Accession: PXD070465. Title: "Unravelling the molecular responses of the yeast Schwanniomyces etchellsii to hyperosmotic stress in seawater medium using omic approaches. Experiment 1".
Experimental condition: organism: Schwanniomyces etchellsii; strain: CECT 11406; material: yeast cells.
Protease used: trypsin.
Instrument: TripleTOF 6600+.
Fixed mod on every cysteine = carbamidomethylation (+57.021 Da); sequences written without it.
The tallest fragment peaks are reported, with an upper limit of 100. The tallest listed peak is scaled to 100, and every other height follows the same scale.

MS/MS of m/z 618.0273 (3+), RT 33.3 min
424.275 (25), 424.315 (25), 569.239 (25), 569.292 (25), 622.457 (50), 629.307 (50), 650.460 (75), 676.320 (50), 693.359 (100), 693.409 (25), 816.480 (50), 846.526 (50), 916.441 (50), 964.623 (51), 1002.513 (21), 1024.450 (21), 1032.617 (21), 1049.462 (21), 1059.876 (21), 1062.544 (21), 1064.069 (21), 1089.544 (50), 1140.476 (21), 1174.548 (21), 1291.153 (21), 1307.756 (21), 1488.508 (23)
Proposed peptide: KLIPVVISNLDDIAWR - 0.90
Modifications: none
Calculated monoisotopic mass: 1851.0618 Da
Mass error: -0.9 ppm
Share of listed intensity explained: 23%
Backbone bonds with an ion: 5 of 15
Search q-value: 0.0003
Order not fixed by the main ion series: K1-V6, L10-D12, I13-R16
Identified fragments: {"b6": 650.460, "b9": 964.623, "y8": 1002.513, "y9": 1089.544, "b12": 1307.756}